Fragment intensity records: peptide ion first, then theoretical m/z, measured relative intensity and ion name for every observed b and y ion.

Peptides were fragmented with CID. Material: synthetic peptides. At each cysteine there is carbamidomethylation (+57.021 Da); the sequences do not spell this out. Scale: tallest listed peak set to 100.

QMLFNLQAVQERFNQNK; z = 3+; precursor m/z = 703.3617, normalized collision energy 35
252.132 1 y4++
260.106 2 b2
261.156 5 y2
325.666 2 y5++
373.190 4 b3
389.214 4 y3
403.717 4 y6++
468.238 4 y7++
503.257 14 y4
520.259 5 b4
532.268 16 y8++
581.802 14 y9++
617.320 41 y10++
634.302 10 b5
650.326 22 y5
681.350 100 y11++
729.880 5 b12++
737.892 19 y12++
747.386 8 b6
794.913 60 y13++
803.414 7 b13++
806.427 8 y6
860.435 19 b14++
868.447 71 y14++
875.444 14 b7
924.989 78 y15++
935.469 5 y7
946.482 4 b8
981.486 8 b16++
990.510 10 y16++
1045.550 5 b9
1063.528 3 y8
1162.596 6 y9
1173.609 1 b10
1233.633 2 y10
1361.692 1 y11
1605.821 1 b13

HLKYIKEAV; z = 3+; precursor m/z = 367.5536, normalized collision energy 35
118.086 11 y1
126.079 1 b2++
189.123 3 y2
190.126 2 b3++
251.150 30 b2
271.658 13 b4++
280.176 3 y5++
318.166 3 y3
328.200 11 b5++
361.708 14 y6++
379.245 10 b3
392.247 14 b6++
425.755 3 y7++
446.261 29 y4
456.769 12 b7++
482.297 9 y8++
492.287 100 b8++
542.309 3 b4
559.345 15 y5
655.393 3 b5
722.408 4 y6
783.488 1 b6
850.503 1 y7

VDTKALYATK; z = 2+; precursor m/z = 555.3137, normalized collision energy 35
215.103 2 b2
248.160 2 y2
258.145 1 b5++
298.176 1 y5++
314.687 1 b6++
316.150 1 b3
319.198 3 y3
396.219 1 b7++
397.742 3 y7++
431.737 1 b8++
444.245 1 b4
448.266 100 y8++
482.261 7 y4
505.779 15 y9++
515.282 3 b5
595.345 8 y5
628.366 3 b6
666.382 39 y6
791.430 2 b7
794.477 6 y7
862.467 3 b8
895.525 7 y8
963.515 3 b9
1010.552 1 y9

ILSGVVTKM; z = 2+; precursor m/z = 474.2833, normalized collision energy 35
150.058 10 y1
227.175 28 b2
278.153 7 y2
289.173 1 y5++
314.207 5 b3
361.199 1 y7++
371.229 3 b4
379.201 8 y3
399.758 18 b8++
417.741 1 y8++
470.297 1 b5
478.269 1 y4
569.366 7 b6
577.338 3 y5
634.359 9 y6
670.413 8 b7
721.391 100 y7
798.508 26 b8
834.475 5 y8

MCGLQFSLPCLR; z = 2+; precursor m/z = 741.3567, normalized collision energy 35
288.203 1 y2
292.078 5 b2
349.100 7 b3
373.205 1 y6++
448.234 2 y3
462.184 7 b4
545.286 100 y4
567.310 1 y9++
590.242 11 b5
658.370 17 y5
675.836 6 y11++
745.403 2 y6
824.343 6 b7
892.471 33 y7
937.427 39 b8
1020.530 26 y8
1034.480 1 b9
1133.614 3 y9
1190.635 14 y10
1194.510 1 b10
1307.594 4 b11
1350.666 1 y11

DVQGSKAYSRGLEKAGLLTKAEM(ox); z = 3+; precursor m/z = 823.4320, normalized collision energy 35
295.096 3 y2
298.141 2 y5++
308.158 1 b6++
343.161 7 b3
366.133 9 y3
400.183 9 b4
411.225 3 y7++
425.209 3 b8++
475.255 1 y9++
487.215 8 b5
494.228 15 y4
539.302 5 y10++
575.286 3 b11++
595.276 39 y5
603.824 5 y11++
615.310 6 b6
631.828 6 b12++
660.366 4 y12++
686.347 11 b7
688.876 10 y13++
696.349 43 b13++
708.360 32 y6
760.397 71 b14++
766.927 24 y14++
795.915 62 b15++
810.443 9 y15++
849.410 7 b8
878.465 44 y8
880.968 41 b17++
891.975 38 y16++
927.493 59 y17++
936.442 5 b9
937.510 39 b18++
949.502 37 y9
988.034 49 b19++
991.541 28 y18++
1035.057 15 y19++
1052.081 78 b20++
1063.567 100 y20++
1077.597 20 y10
1087.600 53 b21++
1092.543 5 b10
1127.597 25 y21++
1149.565 2 b11
1152.121 55 b22++
1206.640 4 y11
1262.649 7 b12
1319.724 1 y12
1376.745 3 y13
1391.691 8 b13
1519.786 2 b14
1532.846 1 y14
1590.823 1 b15
1619.879 1 y15
1760.929 1 b17
1782.942 1 y16
1853.979 1 y17
1874.013 1 b18
1975.061 1 b19

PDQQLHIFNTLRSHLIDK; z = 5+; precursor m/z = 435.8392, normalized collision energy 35
147.113 24 y1
188.116 2 y3++
209.127 7 y5+++
213.087 31 b2
238.138 1 y6+++
244.658 72 y4++
262.140 52 y2
290.171 1 y7+++
313.187 4 y5++
341.146 13 b3
360.177 50 b6++
361.549 12 y9+++
375.224 100 y3
399.563 57 y10+++
434.754 1 y7++
448.586 35 y11+++
469.204 32 b4
486.281 56 y12+++
490.253 18 b8++
517.607 14 b13+++
541.819 33 y9++
547.275 16 b9++
569.662 24 y14+++
582.288 26 b5
598.841 42 y10++
600.988 63 b15+++
612.348 34 y15+++
625.367 3 y5
638.683 3 b16+++
654.341 3 b11++
672.375 78 y11++
693.376 1 y17+++
712.399 3 y6
719.347 15 b6
728.917 27 y12++
732.391 3 b12++
775.907 14 b13++
797.447 10 y13++
832.431 3 b7
844.437 34 b14++
853.989 2 y14++
868.500 1 y7
900.979 2 b15++
979.500 1 b8
981.584 1 y8
982.047 1 y16++
1082.632 1 y9
1093.542 1 b9
1194.590 1 b10
1463.775 1 b12

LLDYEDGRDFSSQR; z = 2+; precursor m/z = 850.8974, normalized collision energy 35
303.178 1 y2
342.202 3 b3
390.210 3 y3
448.223 1 y7++
476.733 59 y8++
477.242 59 y4
505.266 1 b4
534.247 10 y9++
539.246 1 b9++
598.768 1 y10++
624.310 58 y5
634.308 4 b5
656.296 1 b11++
680.300 100 y11++
699.812 1 b12++
737.813 10 y12++
739.337 12 y6
749.335 7 b6
763.842 1 b13++
794.355 3 y13++
806.357 4 b7
895.438 1 y7
952.460 16 y8
962.458 4 b8
1067.486 1 y9
1077.485 43 b9
1196.529 2 y10
1224.553 3 b10
1311.585 2 b11
1398.617 2 b12
1526.676 6 b13

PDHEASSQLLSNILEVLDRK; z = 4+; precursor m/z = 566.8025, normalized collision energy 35
213.087 1 b2
240.098 1 b4++
253.817 1 y6+++
266.166 1 y4++
275.616 6 b5++
291.512 1 y7+++
303.214 6 y2
315.700 2 y5++
319.132 4 b6++
329.206 1 y8+++
350.146 3 b3
362.648 5 b7++
367.221 1 y9+++
380.222 1 y6++
396.231 1 y10+++
418.241 22 y3
426.678 23 b8++
433.926 8 y11+++
436.764 4 y7++
471.621 6 y12+++
479.188 4 b4
483.220 31 b9++
493.306 3 y8++
514.307 3 y13+++
531.325 7 y4
539.762 12 b10++
543.317 9 y14+++
550.226 18 b5
550.327 18 y9++
572.328 1 y15+++
583.278 1 b11++
593.843 39 y10++
630.393 2 y5
637.258 9 b6
640.299 2 b12++
650.385 70 y11++
696.841 2 b13++
706.927 100 y12++
723.050 1 y19+++
724.290 6 b7
753.383 1 b14++
759.436 3 y6
770.956 18 y13++
814.473 5 y14++
817.905 2 b15++
852.348 12 b8
857.989 4 y15++
867.439 1 b16++
872.520 1 y7
965.432 3 b9
981.494 2 b18++
985.604 1 y8
1059.545 1 b19++
1078.516 1 b10
1279.591 1 b12
1299.763 1 y11

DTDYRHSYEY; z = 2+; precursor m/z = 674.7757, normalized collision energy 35
217.082 1 b2
311.124 2 y2
332.109 2 b3
349.643 1 y5++
394.670 2 b6++
427.693 1 y6++
438.186 8 b7++
474.187 2 y3
495.172 1 b4
509.225 13 y7++
519.717 13 b8++
561.219 4 y4
566.738 6 y8++
584.239 100 b9++
617.262 23 y9++
651.273 9 b5
698.278 4 y5
788.332 12 b6
854.379 4 y6
875.364 12 b7
1017.442 4 y7
1038.427 12 b8
1132.469 3 y8
1167.470 2 b9

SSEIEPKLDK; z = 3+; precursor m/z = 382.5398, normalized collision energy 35
147.113 25 y1
175.071 18 b2
188.116 1 y3++
252.163 1 y4++
262.140 1 y2
300.689 27 y5++
304.114 8 b3
365.211 8 y6++
375.224 12 y3
386.198 1 b7++
417.198 3 b4
442.740 13 b8++
486.274 100 y8++
500.253 5 b9++
503.319 6 y4
529.790 12 y9++
546.241 5 b5
600.372 3 y5
643.293 2 b6
729.414 1 y6
771.388 3 b7
842.498 1 y7
884.472 1 b8